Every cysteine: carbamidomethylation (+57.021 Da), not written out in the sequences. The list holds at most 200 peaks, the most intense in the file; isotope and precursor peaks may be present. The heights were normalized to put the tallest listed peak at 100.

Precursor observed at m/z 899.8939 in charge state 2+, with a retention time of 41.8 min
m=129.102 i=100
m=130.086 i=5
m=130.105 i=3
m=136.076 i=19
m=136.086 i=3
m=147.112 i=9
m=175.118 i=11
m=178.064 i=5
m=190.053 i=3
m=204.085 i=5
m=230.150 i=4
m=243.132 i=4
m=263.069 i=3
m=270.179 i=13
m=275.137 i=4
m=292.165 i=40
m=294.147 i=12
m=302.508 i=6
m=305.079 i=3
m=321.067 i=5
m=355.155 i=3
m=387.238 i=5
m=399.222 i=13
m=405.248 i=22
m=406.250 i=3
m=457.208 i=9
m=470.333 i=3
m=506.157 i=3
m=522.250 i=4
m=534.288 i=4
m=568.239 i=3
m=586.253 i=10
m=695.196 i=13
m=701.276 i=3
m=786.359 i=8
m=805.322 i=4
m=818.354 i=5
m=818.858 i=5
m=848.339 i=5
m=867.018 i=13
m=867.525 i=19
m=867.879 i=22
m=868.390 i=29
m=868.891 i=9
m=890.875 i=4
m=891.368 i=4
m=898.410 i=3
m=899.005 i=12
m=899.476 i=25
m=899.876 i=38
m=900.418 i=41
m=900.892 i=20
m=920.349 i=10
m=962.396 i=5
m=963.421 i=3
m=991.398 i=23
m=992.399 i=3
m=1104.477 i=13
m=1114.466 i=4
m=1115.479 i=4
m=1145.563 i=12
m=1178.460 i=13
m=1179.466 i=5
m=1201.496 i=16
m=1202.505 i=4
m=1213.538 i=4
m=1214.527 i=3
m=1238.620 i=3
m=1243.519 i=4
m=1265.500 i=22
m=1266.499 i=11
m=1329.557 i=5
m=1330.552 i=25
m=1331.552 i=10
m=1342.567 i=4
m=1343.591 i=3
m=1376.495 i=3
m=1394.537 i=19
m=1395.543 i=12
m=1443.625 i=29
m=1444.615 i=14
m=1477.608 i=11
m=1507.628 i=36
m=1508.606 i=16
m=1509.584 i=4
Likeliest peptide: YKLESSENFDEYM[Oxidation]K, probability 99%
Modifications: oxidation on M13; Molecular formula: C79H115N17O29S; Calculated monoisotopic mass: 1797.7767 Da; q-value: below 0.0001; Source protein: Fatty acid-binding protein, muscle (100120312, A0A7M7G8Q8); Residues: 9-22
Identified fragments: [(129.102, "y1-H2O+"), (130.086, "y1-NH3+"), (130.105, "y1-H2O+ isotope"), (136.076, "immonium Y"), (147.112, "y1+"), (230.150, "y2-CH4SO+"), (275.137, "b2-NH3+"), (292.165, "b2+"), (294.147, "y2+"), (387.238, "b3-H2O+"), (405.248, "b3+"), (406.250, "b3+ isotope"), (457.208, "y3+"), (522.250, "y4-CH4SO+"), (534.288, "b4+"), (568.239, "y4-H2O+"), (586.253, "y4+"), (701.276, "y5+"), (786.359, "y13-CH4SO++"), (818.354, "y13++"), (818.858, "y13++ isotope"), (848.339, "y6+"), (890.875, "precursor-H2O++"), (962.396, "y7+"), (1114.466, "y9-CH4SO+"), (1178.460, "y9+"), (1179.466, "y9+ isotope"), (1201.496, "y10-CH4SO+"), (1202.505, "y10-CH4SO+ isotope"), (1213.538, "b10+"), (1265.500, "y10+"), (1266.499, "y10+ isotope"), (1342.567, "b11+"), (1394.537, "y11+"), (1395.543, "y11+ isotope"), (1443.625, "y12-CH4SO+"), (1507.628, "y12+")]

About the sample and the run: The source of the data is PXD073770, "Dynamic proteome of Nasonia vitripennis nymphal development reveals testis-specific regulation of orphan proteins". The sample material stems from Nasonia vitripennis. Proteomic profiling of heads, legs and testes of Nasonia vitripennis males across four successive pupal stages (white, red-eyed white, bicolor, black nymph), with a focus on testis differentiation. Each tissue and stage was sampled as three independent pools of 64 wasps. Peptides were produced with trypsin as the protease. The mass spectrometer was Q Exactive HF.